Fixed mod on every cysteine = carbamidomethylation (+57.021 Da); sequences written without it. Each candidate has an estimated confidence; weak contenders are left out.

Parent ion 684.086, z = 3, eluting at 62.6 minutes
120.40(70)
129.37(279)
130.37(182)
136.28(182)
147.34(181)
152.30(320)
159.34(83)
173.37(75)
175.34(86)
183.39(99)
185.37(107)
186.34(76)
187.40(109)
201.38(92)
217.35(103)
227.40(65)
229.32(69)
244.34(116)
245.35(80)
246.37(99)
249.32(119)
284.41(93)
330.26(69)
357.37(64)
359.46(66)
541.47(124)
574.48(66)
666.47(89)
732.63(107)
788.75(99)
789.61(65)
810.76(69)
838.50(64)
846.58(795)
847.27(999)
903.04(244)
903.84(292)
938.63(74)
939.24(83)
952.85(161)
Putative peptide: VGRIDAILVDRLAALDLVK
Conf.: 90%
PTMs: none | Elemental formula: C92H164N26O26 | Calculated mass: 2049.2310 Da | Share of listed intensity explained: 38% | Bonds covered: 6 of 18 | Protein: L-cystine-binding protein TcyJ (tcyJ, P0AEM9) | Order taken from the database: V1-D5, A6-L8, V9-A14, L15-D16
Marked peaks: 129.37 is a2 or y1-H2O; 147.34 is y1; 229.32 is y2-NH3; 246.37 is y2; 359.46 is y3; 541.47 is b5; 732.63 is b14^2+; 810.76 is a8; 838.50 is b8; 846.58 is b16^2+; 903.04 is b17^2+; 938.63 is y17-H2O^2+; 952.85 is b18^2+

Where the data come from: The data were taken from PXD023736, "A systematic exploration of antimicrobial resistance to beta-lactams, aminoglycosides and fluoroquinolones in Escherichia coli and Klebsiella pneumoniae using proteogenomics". Taxonomy: Escherichia coli. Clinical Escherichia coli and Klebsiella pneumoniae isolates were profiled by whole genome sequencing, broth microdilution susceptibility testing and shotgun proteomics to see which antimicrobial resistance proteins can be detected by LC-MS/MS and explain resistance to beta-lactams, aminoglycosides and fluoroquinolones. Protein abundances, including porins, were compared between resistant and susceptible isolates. Digestion protease: trypsin. Instrument: Orbitrap Fusion Lumos; fragmentation: HCD. Fragment m/z values are accurate only to about 0.5.